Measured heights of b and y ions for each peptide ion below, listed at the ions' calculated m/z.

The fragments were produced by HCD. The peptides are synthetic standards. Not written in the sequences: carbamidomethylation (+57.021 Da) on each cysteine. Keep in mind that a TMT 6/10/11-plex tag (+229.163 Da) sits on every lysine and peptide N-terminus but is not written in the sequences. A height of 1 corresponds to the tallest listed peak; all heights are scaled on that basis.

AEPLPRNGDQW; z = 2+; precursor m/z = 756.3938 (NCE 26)
205.097,0.01 <y1>;
301.207,0.10 <b1>;
333.156,0.02 <y2>;
430.250,0.39 <b2>;
447.274,0.03 <b6 2+>;
504.295,0.02 <b7 2+>;
527.303,0.03 <b3>;
590.320,1.00 <b9 2+>;
640.387,0.22 <b4>;
654.349,0.11 <b10 2+>;
872.401,0.07 <y7>;
985.485,0.02 <y8>;
1082.538,0.37 <y9>;
1179.632,0.02 <b9>;
1211.580,0.08 <y10>;
1307.691,0.01 <b10>

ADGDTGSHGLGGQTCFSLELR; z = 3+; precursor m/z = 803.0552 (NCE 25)
175.119,0.18 <y1>;
288.203,0.24 <y2>;
301.207,0.06 <b1>;
416.234,0.10 <b2>;
417.246,0.08 <y3>;
485.725,0.35 <b8 2+>;
514.236,1.00 <b9 2+>;
530.330,0.05 <y4>;
570.778,0.62 <b10 2+>;
588.283,0.36 <b4>;
599.289,0.33 <b11 2+>;
617.362,0.13 <y5>;
627.799,0.17 <b12 2+>;
691.829,0.29 <b13 2+>;
719.361,0.16 <y13 2+>;
742.352,0.12 <b14 2+>;
787.891,0.22 <y14 2+>;
822.368,0.09 <b15 2+>;
833.384,0.28 <b7>;
910.441,0.55 <y17 2+>;
924.461,0.18 <y7>;
970.443,0.15 <b8>;
996.466,0.13 <y19 2+>;
1025.508,0.26 <y8>;
1060.481,0.25 <b19 2+>;
1117.023,0.12 <b20 2+>;
1153.567,0.08 <y9>;
1210.589,0.21 <y10>;
1267.610,0.55 <y11>;
1380.694,0.15 <y12>;
1437.715,0.26 <y13>

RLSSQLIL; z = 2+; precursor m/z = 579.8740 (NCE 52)
132.102,0.16 <y1>;
245.186,0.09 <y2>;
337.213,0.37 <b4 2+>;
386.271,0.53 <b1>;
401.243,0.69 <b5 2+>;
499.355,0.06 <b2>;
586.387,0.12 <b3>;
673.419,0.97 <b4>;
773.477,1.00 <y7>;
801.478,0.53 <b5>

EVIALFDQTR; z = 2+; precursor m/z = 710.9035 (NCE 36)
175.119,0.57 <y1>;
276.167,0.05 <y2>;
359.213,0.57 <b1>;
404.225,1.00 <y3>;
458.281,0.56 <b2>;
519.252,0.07 <y4>;
571.365,0.48 <b3>;
642.402,0.88 <b4>;
666.321,0.11 <y5>;
755.486,0.78 <b5>;
779.405,0.14 <y6>;
850.442,0.41 <y7>;
902.555,0.17 <b6>;
963.526,0.45 <y8>;
1017.582,0.70 <b7>;
1062.594,0.55 <y9>;
1145.640,0.07 <b8>;
1246.688,0.13 <b9>

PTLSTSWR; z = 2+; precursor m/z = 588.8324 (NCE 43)
175.119,1.00 <y1>;
361.198,0.18 <y2>;
428.271,0.47 <b2>;
448.230,0.09 <y3>;
541.355,0.20 <b3>;
549.278,0.07 <y4>;
628.387,0.29 <b4>;
636.310,0.09 <y5>;
729.434,0.11 <b5>;
749.394,0.08 <y6>

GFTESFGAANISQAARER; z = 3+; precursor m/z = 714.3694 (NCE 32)
175.119,1.00 <y1>;
287.192,0.18 <b1>;
304.162,0.09 <y2>;
409.217,0.09 <y7 2+>;
434.260,0.18 <b2>;
465.759,0.09 <y8 2+>;
535.308,0.09 <b3>;
558.299,0.09 <y10 2+>;
622.329,0.09 <y12 2+>;
664.350,0.36 <b4>;
695.863,0.09 <y13 2+>;
739.379,0.45 <y14 2+>;
751.382,0.27 <b5>;
817.427,0.18 <y7>;
854.424,0.09 <y16 2+>;
898.451,0.09 <b6>;
919.473,0.09 <b16 2+>;
927.958,0.09 <y17 2+>;
955.472,0.18 <b7>;
983.995,0.45 <b17 2+>;
1026.509,0.18 <b8>;
1097.547,0.09 <b9>;
1211.589,0.09 <b10>

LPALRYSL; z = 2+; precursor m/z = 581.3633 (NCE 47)
132.102,0.12 <y1>;
219.134,0.17 <y2>;
343.254,1.00 <b1>;
382.197,0.03 <y3>;
390.768,0.14 <b5 2+>;
440.307,0.14 <b2>;
511.344,0.72 <b3>;
515.816,0.02 <b7 2+>;
538.298,0.09 <y4>;
624.428,0.14 <b4>;
651.382,0.04 <y5>;
722.420,0.05 <y6>;
819.472,0.34 <y7>

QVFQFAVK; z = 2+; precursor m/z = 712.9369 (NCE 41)
358.229,1.00 <b1>;
376.276,0.47 <y1>;
457.297,0.47 <b2>;
475.344,0.22 <y2>;
546.381,0.22 <y3>;
604.366,0.28 <b3>;
693.450,0.18 <y4>;
732.424,0.33 <b4>;
821.508,0.07 <y5>;
879.493,0.16 <b5>;
950.530,0.13 <b6>;
968.577,0.09 <y6>;
1049.598,0.03 <b7>;
1067.645,0.04 <y7>

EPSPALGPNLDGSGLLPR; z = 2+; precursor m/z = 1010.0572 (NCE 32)
175.119,0.02 <y1>;
272.172,0.11 <y2>;
359.213,1.00 <b1>;
385.256,0.03 <y3>;
456.266,0.05 <b2>;
543.298,0.21 <b3>;
555.361,0.02 <y5>;
569.814,0.01 <y11 2+>;
642.393,0.01 <y6>;
654.867,0.02 <y13 2+>;
699.415,0.64 <y7>;
711.387,0.13 <b5>;
738.912,0.13 <y15 2+>;
782.428,0.02 <y16 2+>;
814.442,0.04 <y8>;
824.472,0.17 <b6>;
830.954,0.12 <y17 2+>;
881.493,0.08 <b7>;
927.526,0.02 <y9>;
1092.589,0.01 <b9>;
1138.621,0.07 <y11>;
1195.643,0.16 <y12>;
1205.673,0.02 <b10>;
1308.727,0.04 <y13>;
1320.700,0.10 <b11>;
1379.764,0.01 <y14>;
1476.817,0.04 <y15>;
1660.902,0.07 <y17>

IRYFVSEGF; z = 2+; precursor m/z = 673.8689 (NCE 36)
166.086,0.95 <y1>;
223.108,0.71 <y2>;
343.254,0.13 <b1>;
352.150,0.03 <y3>;
405.247,0.38 <b4 2+>;
439.182,0.05 <y4>;
454.781,0.26 <b5 2+>;
498.297,0.49 <b6 2+>;
499.355,0.13 <b2>;
562.819,1.00 <b7 2+>;
591.329,0.60 <b8 2+>;
662.419,0.08 <b3>;
809.487,0.26 <b4>;
908.556,0.22 <b5>;
995.588,0.19 <b6>;
1004.484,0.11 <y8>;
1124.630,0.25 <b7>;
1181.652,0.15 <b8>

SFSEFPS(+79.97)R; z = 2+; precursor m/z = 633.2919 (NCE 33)
175.119,0.25 <y1>;
317.202,0.28 <b1>;
464.271,0.13 <b2>;
551.303,0.17 <b3>;
680.345,1.00 <b4>;
827.414,0.53 <b5>

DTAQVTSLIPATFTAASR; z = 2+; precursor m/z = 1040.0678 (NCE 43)
175.119,0.35 <y1>;
262.151,0.08 <y2>;
333.188,0.08 <y3>;
345.197,0.80 <b1>;
404.225,0.13 <y4>;
446.245,0.59 <b2>;
461.243,0.01 <y9 2+>;
505.273,0.09 <y5>;
517.282,0.65 <b3>;
645.341,1.00 <b4>;
652.341,0.08 <y6>;
744.409,0.30 <b5>;
753.389,0.04 <y7>;
817.449,0.03 <y16 2+>;
824.426,0.04 <y8>;
845.457,0.16 <b6>;
921.479,0.36 <y9>;
932.489,0.22 <b7>;
1034.563,0.09 <y10>;
1045.573,0.09 <b8>;
1147.647,0.04 <y11>;
1158.657,0.04 <b9>;
1234.679,0.08 <y12>;
1335.727,0.11 <y13>;
1434.795,0.06 <y14>;
1562.854,0.02 <y15>;
1633.891,0.02 <y16>;
1734.938,0.03 <y17>